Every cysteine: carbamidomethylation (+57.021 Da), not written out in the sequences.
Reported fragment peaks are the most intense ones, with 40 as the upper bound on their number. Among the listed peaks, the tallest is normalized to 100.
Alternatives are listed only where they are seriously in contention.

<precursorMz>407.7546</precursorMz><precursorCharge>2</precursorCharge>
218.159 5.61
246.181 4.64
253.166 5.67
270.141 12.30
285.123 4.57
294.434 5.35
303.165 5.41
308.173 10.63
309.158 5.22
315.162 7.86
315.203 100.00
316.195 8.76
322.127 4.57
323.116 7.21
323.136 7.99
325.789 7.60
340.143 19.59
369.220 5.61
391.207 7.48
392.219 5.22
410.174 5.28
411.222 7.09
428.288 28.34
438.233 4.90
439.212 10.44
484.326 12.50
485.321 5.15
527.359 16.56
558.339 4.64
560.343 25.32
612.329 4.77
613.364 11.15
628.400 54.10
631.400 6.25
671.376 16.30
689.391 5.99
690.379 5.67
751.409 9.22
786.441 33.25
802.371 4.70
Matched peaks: 315.203 y3 +PAK | 428.288 y4 +I | 527.359 y5 +V | 628.400 y6 +T | 270.141 b3-H2O | 369.220 b4-H2O
Best hit: SVTVIPAK, secure
Precursor mass error: -1.7 ppm
Bonds covered: 4 of 7
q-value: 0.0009
Protein: TonB-dependent receptor (CCNA_00028, A0A0H3C5S7)
Residues: 83-90
Organism: Caulobacter vibrioides
Neutral mass: 813.495 Da

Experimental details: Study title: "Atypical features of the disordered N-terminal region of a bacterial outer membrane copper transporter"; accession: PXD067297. Derived from Caulobacter vibrioides NA1000. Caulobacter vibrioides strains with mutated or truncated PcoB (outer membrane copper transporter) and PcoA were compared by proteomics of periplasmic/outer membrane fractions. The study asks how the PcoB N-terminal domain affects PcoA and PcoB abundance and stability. Recorded for this sample: strain: NA1000; medium: PYE. Protein digestion was performed with trypsin. The measurements were made on timsTOF Pro.